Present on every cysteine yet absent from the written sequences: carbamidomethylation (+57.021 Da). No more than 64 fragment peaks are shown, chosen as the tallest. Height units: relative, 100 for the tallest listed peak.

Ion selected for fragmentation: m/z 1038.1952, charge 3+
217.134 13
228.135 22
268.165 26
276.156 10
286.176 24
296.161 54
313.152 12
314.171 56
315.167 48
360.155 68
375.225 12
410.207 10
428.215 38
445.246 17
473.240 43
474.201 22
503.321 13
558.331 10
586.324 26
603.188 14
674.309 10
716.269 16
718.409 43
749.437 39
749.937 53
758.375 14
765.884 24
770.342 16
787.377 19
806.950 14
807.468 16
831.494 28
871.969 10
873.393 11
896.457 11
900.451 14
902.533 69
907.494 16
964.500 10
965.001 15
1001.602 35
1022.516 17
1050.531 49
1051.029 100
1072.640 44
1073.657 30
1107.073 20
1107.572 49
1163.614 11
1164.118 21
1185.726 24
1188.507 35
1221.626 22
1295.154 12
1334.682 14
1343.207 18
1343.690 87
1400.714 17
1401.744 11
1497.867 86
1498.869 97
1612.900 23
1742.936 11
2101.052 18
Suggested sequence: (ac)-ASLNPFDLLGDDAEDPSQLAVALSQKVEK
Reliability: 99%
Mods: acetylation on the N-terminus
Intensity explained: 73%
Cleavages seen: 17 of 28
Precursor neutral mass: 3111.564 Da
Order not fixed by the main ion series: A1-L3, P5-D7, G10-D11, D12-E14, P16-Q18, S24-Q25, E28-K29
Assigned peaks: y20^2+ isotope = 1051.029, y14 isotope = 1498.869, y14 = 1497.867, y8 = 902.533, internal-PFD = 360.155, b3 = 314.171, b3-18 = 296.161, y14^2+ isotope = 749.937, y20^2+ = 1050.531, y21^2+ isotope = 1107.572, internal-SLN = 315.167, y10 = 1072.640, y6 = 718.409, internal-PFDL = 473.240, y14^2+ = 749.437, b4 = 428.215, y9 = 1001.602, y7 = 831.494, internal-PFDLL = 586.324, a3 = 286.176, y11 = 1185.726, y15 = 1612.900, internal-LN = 228.135, internal-NPFD = 474.201, y22^2+ isotope = 1164.118, y21^2+ = 1107.073, b7-17 = 770.342, y18^2+ isotope = 965.001, y25-17^2+ = 1334.682, b8 = 900.451, y15^2+ = 806.950, y4 = 503.321, y3 = 375.225, internal-PSQ = 313.152, y22^2+ = 1163.614, y2 = 276.156, b4-18 = 410.207, y18^2+ = 964.500

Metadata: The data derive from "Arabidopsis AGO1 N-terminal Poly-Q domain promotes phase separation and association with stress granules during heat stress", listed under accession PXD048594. Species sampled: Arabidopsis thaliana. Experimental condition: material: seedlings, GFP immunoprecipitate. enzyme=trypsin. The spectra were recorded on Q Exactive Plus.